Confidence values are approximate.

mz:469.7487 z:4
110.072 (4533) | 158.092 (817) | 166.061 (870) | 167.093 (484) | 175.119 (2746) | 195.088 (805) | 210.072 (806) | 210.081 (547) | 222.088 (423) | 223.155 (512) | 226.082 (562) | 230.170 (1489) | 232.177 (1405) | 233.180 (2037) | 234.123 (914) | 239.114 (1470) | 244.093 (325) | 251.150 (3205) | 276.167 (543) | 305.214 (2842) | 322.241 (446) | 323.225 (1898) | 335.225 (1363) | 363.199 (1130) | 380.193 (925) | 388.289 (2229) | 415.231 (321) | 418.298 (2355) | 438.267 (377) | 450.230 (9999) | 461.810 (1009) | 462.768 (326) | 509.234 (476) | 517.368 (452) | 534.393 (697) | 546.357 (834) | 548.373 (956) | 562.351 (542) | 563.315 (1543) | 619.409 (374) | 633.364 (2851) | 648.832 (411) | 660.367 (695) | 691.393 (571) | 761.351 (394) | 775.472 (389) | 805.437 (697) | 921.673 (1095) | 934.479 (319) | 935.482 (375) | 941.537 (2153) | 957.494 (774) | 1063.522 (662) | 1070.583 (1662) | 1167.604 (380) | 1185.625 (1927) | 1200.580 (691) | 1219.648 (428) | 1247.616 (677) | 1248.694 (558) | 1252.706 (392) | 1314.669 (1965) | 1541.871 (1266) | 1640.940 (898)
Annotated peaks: y1 175.119; y2 276.167; y3 363.199; y4 450.230; y5 563.315; b2 251.150; b3 380.193; b4 509.234; b5 941.537; b6 1070.583; y1-NH3 158.092; b7-NH3 1167.604; a2 223.155; int EN-H2O 226.082; int EN 244.093; int EK[TMTpro] 562.351; int EEK[TMTpro] 691.393; int EK[TMTpro]EN 805.437; imm(H) 110.072; cleaved tag 305.214
Rank 1: LHEEK[TMTpro]ENEISSTR, firm
PTMs: a TMTpro tag on K5
Molecular formula: C72[13C]7H131N21[15N]2O29
Monoisotopic mass: 1874.9659 Da
Backbone bonds with an ion: 10 of 12
Organism: Python bivittatus
Neutral mass: 1874.966 Da

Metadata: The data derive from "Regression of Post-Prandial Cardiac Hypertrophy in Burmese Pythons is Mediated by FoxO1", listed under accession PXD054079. Source species: Python bivittatus. The proteins underwent trypsin digestion. Spectra from Q Exactive HF-X. The software merged each recognised isotope cluster into one peak at charge 1.